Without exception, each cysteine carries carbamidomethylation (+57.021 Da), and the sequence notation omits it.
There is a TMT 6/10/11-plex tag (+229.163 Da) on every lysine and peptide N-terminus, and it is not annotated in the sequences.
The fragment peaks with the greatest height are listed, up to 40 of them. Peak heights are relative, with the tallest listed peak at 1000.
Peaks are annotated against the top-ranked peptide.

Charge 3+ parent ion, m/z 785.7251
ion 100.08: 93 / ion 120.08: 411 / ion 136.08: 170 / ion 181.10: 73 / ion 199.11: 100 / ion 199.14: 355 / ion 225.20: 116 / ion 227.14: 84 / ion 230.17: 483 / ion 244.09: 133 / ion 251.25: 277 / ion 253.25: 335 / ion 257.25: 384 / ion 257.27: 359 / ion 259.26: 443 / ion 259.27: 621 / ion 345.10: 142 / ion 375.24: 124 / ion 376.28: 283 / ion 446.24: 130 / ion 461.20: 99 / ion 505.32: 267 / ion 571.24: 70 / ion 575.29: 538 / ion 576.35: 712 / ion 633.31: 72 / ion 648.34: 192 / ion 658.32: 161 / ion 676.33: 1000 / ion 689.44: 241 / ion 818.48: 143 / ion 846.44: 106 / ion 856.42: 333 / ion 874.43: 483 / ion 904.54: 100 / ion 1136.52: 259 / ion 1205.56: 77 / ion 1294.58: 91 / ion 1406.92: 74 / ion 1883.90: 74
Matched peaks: {"immonium F": 120.08, "internal-TP-H2O": 181.10, "internal-TP": 199.11, "cleaved tag": 230.17, "internal-NE": 244.09, "y1": 376.28, "b2": 446.24, "internal-PTFD": 461.20, "y2": 505.32, "b3": 575.29, "y3": 576.35, "a4": 648.34, "b4-H2O": 658.32, "b4": 676.33, "y4": 689.44, "y5": 818.48, "a6": 846.44, "b6-H2O": 856.42, "b6": 874.43, "b8": 1136.52, "b9-H2O": 1205.56}
Assignment: SEETPTFDSANEEIAEK
Confidence: high, 99%
Formula: C95[13C]8H161N21[15N]2O39; Calculated mass: 2354.1531 Da; Share of listed intensity explained: 61%; Cleavages seen: 10 of 16; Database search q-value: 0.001; Precursor neutral mass: 2354.153 Da; Residues the ladder does not order: S1-E2, P5-T6, F7-D8, S9-E12

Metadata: Species of origin: Mytilus galloprovincialis. Conditions of this sample: material: oocytes; multiplexed conditions: seawater control, DMSO 1.5 M, ethylene glycol 1.5 M, each cryoprotectant with flash freezing or monitored slow freezing; fraction: 1. Cleaved with trypsin. Spectra were acquired on LTQ Orbitrap Elite.